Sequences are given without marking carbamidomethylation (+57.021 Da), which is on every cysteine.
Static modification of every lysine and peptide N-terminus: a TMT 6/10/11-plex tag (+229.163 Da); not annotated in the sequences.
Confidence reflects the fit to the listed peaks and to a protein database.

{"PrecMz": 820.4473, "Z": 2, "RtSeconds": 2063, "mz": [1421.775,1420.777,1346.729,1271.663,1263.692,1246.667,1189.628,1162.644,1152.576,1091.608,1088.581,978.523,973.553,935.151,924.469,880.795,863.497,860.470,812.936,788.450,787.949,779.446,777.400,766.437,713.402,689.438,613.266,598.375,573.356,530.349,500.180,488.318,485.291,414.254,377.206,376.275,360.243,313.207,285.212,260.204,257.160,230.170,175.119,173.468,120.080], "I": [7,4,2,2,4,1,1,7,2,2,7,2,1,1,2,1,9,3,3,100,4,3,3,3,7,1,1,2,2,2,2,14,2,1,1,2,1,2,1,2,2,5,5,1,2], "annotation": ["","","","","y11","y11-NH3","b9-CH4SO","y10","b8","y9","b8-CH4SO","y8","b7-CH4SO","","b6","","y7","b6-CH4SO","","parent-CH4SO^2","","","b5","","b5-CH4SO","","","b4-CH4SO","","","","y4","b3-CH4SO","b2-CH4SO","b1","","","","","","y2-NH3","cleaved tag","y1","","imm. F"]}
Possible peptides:
* M(ox)TALDFIDTIVR (99%)
Formula: C70[13C]4H123N16[15N]O22S
Error: -3.3 ppm
Bond coverage: 8 of 11
Source protein: Elongation factor 3 (CTHT_0030910, G0S468)
Protein positions: 160-171
Taxon: Chaetomium thermophilum
Measured neutral mass: 1638.880 Da
Stretches of unproven order: I7-D8, T9-V11

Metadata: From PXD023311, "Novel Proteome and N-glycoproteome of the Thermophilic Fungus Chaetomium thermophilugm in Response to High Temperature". The sample material stems from Thermochaetoides thermophila. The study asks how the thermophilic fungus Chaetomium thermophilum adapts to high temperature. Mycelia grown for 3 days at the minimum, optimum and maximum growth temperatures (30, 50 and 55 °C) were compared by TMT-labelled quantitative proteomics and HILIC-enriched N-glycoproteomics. Recorded for this sample: strain: CGMCC 3.17990; material: mycelium; medium: CCM medium; time: 3 days growth; temperature: 30, 50 and 55 °C mixed in one TMT set; fraction: 11. Proteins were digested with trypsin. Mass spectrometer: Q Exactive Plus. Fragmentation method: HCD.